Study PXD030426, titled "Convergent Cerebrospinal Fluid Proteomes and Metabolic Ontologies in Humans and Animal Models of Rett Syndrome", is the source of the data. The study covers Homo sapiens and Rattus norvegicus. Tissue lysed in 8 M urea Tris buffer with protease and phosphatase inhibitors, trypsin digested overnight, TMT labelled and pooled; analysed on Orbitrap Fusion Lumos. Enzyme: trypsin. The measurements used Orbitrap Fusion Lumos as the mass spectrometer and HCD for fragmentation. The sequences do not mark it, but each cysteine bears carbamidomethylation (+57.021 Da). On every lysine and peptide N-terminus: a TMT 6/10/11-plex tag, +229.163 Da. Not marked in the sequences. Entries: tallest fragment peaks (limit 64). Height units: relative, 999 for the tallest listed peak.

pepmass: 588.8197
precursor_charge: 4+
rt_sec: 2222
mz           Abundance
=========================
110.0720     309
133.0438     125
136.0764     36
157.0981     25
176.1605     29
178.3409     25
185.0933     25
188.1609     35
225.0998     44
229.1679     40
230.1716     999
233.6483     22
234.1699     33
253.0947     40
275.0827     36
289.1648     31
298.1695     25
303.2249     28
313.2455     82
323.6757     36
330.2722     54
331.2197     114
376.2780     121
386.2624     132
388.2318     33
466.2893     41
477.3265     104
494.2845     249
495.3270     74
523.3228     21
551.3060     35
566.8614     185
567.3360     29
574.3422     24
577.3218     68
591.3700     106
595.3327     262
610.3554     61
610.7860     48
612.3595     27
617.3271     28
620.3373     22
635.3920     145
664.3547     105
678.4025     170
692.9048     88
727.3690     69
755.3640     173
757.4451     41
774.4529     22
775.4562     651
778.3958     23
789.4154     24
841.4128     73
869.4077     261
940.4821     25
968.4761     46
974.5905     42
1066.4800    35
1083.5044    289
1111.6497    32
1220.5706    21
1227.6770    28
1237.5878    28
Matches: {"TYTCNVDHKPSNTK": 0.99}
PTMs: only the fixed ones
Bonds covered: 13 of 13
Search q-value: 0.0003
Residues the ladder does not order: none
Assigned peaks:
- 230.17: cleaved tag
- 775.46: y5
- 110.07: imm(H)
- 1083.50: b7
- 595.33: b3
- 869.41: b5
- 494.28: b2
- 566.86: y6^2+
- 755.36: b4
- 678.40: y4
- 635.39: y7^2+
- 133.04: imm(C(cam))
- 376.28: y1
- 331.22: b1
- 591.37: y3
- 477.33: y2
- 692.90: y8^2+
- 495.33: HK internal
- 841.41: a5
- 727.37: a4
- 577.32: b3-H2O
- 610.36: DHK internal
- 610.79: b8^2+
- 968.48: b6
- 225.10: DH-CO internal
- 466.29: a2
- 757.45: y5-H2O
- 253.09: DH internal
- 136.08: imm(Y)
- 275.08: CN internal
- 1066.48: b7-NH3
- 388.23: y5^2+
- 567.34: a3
- 303.22: a1
- 157.10: PS-CO internal
- 940.48: a6
- 185.09: PS internal
- 789.42: b9^2+
- 574.34: y3-NH3
- 620.34: y12^3+
- 1220.57: b8